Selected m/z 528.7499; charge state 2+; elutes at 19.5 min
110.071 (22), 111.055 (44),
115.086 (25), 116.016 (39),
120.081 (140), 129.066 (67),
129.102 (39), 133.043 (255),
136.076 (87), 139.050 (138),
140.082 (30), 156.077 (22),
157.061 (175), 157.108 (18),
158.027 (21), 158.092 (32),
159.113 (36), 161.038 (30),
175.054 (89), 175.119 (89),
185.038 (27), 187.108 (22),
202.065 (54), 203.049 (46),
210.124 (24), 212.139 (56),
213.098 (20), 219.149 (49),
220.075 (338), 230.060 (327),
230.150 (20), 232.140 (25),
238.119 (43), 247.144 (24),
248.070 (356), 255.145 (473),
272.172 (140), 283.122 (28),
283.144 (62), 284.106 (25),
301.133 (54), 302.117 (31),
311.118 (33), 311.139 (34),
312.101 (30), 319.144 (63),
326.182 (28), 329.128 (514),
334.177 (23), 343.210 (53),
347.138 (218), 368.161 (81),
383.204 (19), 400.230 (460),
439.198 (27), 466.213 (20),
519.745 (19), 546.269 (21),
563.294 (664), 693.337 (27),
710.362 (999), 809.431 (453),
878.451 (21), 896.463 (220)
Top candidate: C[+57.0215]SVFYGAPR, very high
Modified residues: carbamidomethylation on C1; Calculated monoisotopic mass: 1055.4859 Da; Precursor error: -0.6 ppm; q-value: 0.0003; Precursor neutral mass: 1055.485 Da; Residues whose order the peaks leave open: none
Marked peaks: y1 = 175.119, y2 = 272.172, y3 = 343.210, y4 = 400.230, y5 = 563.294, y6 = 710.362, y7 = 809.431, y8 = 896.463, b2 = 248.070, b3 = 347.138, y1-H2O = 157.108, y1-NH3 = 158.092, y2-NH3 = 255.145, y3-NH3 = 326.182, y4-NH3 = 383.204, y5-NH3 = 546.269, y6-NH3 = 693.337, y8-H2O = 878.451, b2-H2O = 230.060, b3-H2O = 329.128, a1 = 133.043, a2 = 220.075, a3 = 319.144, precursor-H2O(2+) = 519.745, internal GA = 129.066, internal SV-CO = 159.113, internal SV = 187.108, internal VF-CO = 219.149, internal VF = 247.144, internal FY-CO = 283.144, internal FY = 311.139, internal SVF = 334.177, internal FYG = 368.161, internal FYGA = 439.198, imm. F = 120.081, imm. Y = 136.076

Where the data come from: Cleaved with trypsin. Instrument | Q Exactive.